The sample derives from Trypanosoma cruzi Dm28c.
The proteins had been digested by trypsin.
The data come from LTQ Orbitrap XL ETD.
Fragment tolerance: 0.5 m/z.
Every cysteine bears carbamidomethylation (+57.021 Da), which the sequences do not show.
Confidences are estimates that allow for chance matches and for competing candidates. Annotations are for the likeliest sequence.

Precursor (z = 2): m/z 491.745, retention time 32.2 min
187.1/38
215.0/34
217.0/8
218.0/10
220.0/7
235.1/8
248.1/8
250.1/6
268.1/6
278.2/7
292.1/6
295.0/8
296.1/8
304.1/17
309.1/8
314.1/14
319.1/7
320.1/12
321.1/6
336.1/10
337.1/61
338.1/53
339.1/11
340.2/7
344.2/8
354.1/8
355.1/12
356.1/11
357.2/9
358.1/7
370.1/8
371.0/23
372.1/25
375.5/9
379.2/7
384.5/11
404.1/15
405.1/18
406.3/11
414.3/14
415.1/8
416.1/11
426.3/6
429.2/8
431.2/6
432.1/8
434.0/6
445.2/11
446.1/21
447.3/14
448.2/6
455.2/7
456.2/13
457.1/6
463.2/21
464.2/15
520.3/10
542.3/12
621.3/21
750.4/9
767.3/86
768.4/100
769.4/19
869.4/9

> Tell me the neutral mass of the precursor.
M = (m/z − 1.00728) × 2 = 981.475 Da.

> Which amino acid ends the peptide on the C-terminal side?
Arginine (R).

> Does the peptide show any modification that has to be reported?
Modifications to report: none.

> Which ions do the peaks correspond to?
y2 = 304.1, y4 = 520.3, y5 = 621.3, y6 = 768.4, y7 = 869.4, b2 = 215.0, b4 = 463.2, b3-H2O = 344.2, b4-H2O = 445.2, a2 = 187.1, y6 isotope = 769.4

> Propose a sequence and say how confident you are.
ITFTTDER (confidence 0.99)

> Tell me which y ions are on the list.
y2, y4, y5, y6 and y7.